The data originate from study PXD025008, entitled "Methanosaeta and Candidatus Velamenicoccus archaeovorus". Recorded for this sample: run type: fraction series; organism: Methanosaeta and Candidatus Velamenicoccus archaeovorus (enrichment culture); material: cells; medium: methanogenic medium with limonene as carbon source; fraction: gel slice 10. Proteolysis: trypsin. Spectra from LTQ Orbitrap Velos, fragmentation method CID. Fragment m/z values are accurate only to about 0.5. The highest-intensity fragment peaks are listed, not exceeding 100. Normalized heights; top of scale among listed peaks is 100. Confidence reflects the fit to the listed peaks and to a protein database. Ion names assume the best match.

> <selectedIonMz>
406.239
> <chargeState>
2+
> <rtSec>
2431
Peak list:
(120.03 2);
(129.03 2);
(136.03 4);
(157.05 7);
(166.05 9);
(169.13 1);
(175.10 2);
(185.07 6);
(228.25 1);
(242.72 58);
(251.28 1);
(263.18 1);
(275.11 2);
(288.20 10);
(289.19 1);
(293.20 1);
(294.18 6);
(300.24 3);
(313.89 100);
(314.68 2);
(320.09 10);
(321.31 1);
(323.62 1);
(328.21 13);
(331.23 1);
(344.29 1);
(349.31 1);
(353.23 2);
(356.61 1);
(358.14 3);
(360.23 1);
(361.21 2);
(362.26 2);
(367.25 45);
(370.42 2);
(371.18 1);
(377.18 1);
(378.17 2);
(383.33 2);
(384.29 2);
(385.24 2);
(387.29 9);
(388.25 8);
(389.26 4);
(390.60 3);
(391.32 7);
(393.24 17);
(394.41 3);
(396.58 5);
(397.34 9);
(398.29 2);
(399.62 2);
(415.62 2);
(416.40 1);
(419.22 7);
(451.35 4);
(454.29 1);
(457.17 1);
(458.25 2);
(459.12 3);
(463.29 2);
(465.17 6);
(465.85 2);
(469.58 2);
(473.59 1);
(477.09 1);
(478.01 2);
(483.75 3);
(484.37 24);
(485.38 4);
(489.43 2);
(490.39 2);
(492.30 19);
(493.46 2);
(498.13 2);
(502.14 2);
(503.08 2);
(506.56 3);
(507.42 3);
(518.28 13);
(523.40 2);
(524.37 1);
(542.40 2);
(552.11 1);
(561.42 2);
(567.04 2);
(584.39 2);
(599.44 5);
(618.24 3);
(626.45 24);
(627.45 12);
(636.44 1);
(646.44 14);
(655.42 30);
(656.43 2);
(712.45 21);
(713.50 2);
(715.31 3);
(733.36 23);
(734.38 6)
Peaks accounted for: [(166.05, "y(1) +F"), (294.18, "y(2) +K"), (393.24, "y(3) +V"), (492.30, "y(4) +V"), (655.42, "y(5) +Y"), (328.21, "y(5)^2+"), (712.45, "y(6) +G"), (157.05, "b(2) +VG"), (320.09, "b(3) +Y"), (419.22, "b(4) +V"), (518.28, "b(5) +V"), (646.44, "b(6) +K"), (129.03, "a(2)"), (397.34, "precursor-H2O^2+"), (120.03, "imm(F)"), (136.03, "imm(Y)"), (394.41, "y(3) 13C"), (493.46, "y(4) 13C"), (656.43, "y(5) 13C"), (713.50, "y(6) 13C")]
Proposed peptide: VGYVVKF (0.99)
Mods: none | Molecular formula: C41H62N8O9 | Calculated mass: 810.4640 Da | Explained intensity: 29% | Bond coverage: 6 of 6 | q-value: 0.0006 | Order not shown by the fragments: none